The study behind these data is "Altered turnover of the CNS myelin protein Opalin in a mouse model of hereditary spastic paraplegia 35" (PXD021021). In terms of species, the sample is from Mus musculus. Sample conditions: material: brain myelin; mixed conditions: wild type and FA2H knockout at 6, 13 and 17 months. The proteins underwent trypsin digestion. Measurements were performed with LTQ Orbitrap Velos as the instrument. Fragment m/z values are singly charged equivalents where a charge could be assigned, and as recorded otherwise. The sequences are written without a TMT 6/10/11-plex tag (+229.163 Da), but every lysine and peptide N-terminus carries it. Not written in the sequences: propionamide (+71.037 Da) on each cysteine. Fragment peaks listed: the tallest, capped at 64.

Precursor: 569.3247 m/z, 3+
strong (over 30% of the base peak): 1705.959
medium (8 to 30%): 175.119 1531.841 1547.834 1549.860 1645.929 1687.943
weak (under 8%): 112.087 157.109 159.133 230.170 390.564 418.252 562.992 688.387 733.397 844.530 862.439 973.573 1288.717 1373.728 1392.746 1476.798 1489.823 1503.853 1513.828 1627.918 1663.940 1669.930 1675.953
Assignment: AAKDEVSESRR [very strong, 99%]
Elemental formula: C65[13C]8H126N20[15N]2O24; Error: -0.1 ppm; Matched intensity: 64%; Bonds covered: 4 of 10; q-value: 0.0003; Order taken from the database: A1-D4, V6-E8, S9-R10
Interpreted peaks:
112.087  immonium R-NH3
157.109  y1-H2O
175.119  y1
230.170  cleaved tag
418.252  y3
733.397  y6
844.530  b4
862.439  y7
973.573  b5
1288.717  b8
1503.853  a10
1513.828  b10-H2O
1531.841  b10
1705.959  precursor